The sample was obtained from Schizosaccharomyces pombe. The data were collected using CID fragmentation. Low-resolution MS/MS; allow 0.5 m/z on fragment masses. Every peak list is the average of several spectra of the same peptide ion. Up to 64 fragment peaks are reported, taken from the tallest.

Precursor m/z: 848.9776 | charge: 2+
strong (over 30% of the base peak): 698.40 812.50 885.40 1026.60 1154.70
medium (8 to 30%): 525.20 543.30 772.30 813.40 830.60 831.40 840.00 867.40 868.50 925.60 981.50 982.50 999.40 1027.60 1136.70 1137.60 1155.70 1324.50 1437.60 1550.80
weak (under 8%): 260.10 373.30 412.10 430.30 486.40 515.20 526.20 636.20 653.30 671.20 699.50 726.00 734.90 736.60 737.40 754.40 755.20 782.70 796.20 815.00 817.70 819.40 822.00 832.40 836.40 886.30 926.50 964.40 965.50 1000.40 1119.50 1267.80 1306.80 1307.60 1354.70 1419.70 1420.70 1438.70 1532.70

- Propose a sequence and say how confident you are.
  DINSLQTLNPDLILK, firm, 99%

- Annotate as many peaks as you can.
  260.10 [y2], 373.30 [y3], 486.40 [y4], 698.40 [y6], 812.50 [y7], 925.60 [y8], 1026.60 [y9], 1154.70 [y10], 1267.80 [y11], 1354.70 [y12], 734.90 [y13++], 430.30 [b4], 543.30 [b5], 671.20 [b6], 772.30 [b7], 885.40 [b8], 999.40 [b9], 1324.50 [b12], 1437.60 [b13], 1550.80 [b14], 1136.70 [y10-H2O], 412.10 [b4-H2O], 525.20 [b5-H2O], 653.30 [b6-H2O], 754.40 [b7-H2O], 867.40 [b8-H2O], 981.50 [b9-H2O], 1306.80 [b12-H2O], 1307.60 [b12-NH3], 1419.70 [b13-H2O], 1532.70 [b14-H2O], 515.20 [a5], 840.00 [p-H2O++], 699.50 [y6 M+1], 813.40 [y7 M+1], 886.30 [b8 M+1], 926.50 [y8 M+1], 1000.40 [b9 M+1], 1027.60 [y9 M+1], 1137.60 [y10-H2O M+1], 1155.70 [y10 M+1], 1438.70 [b13 M+1]

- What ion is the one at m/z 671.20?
  The identity of the m/z 671.20 peak is b6: the first 6 residues (DINSLQ), charge 1+.

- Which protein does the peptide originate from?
  Uncharacterized mitochondrial membrane protein C800.14c (SPBC800.14c, Q9C0W5), residues 106 to 120.